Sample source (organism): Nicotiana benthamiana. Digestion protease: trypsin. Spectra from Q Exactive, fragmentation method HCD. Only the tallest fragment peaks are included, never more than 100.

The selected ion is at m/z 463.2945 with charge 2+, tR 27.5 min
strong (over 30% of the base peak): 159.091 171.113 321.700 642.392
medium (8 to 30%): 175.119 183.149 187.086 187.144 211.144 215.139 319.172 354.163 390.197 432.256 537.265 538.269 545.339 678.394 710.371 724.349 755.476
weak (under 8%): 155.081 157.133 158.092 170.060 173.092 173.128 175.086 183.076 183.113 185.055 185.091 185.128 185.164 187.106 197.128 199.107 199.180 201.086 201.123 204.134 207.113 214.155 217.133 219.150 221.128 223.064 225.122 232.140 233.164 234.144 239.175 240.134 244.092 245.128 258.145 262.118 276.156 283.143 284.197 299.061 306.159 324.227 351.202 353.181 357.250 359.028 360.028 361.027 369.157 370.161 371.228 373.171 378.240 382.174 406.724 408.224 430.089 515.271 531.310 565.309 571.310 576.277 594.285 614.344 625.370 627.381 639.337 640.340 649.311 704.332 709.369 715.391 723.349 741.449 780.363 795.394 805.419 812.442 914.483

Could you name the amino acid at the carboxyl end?
Arginine, R.

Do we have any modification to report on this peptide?
Modifications to report: none.

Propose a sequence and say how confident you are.
AVLPIISGR 99%

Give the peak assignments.
y6 at 642.392, y6^2+ at 321.700, b2 at 171.113, y4 at 432.256, y5 at 545.339, y7 at 755.476, y1 at 175.119, y3 at 319.172, internal-IISG at 371.228, internal-ISG at 258.145, y7^2+ at 378.240, internal-LPI at 324.227, b3 at 284.197, y6-17 at 625.370, internal-ISG-18 at 240.134, y1-17 at 158.092, y2 at 232.140

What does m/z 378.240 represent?
The peak at m/z 378.240 belongs to y7^2+, i.e. the last 7 residues (LPIISGR), charge 2+.

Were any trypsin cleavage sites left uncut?
Zero.

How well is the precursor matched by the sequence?
Error -1.3 ppm vs. calculated m/z 463.2951.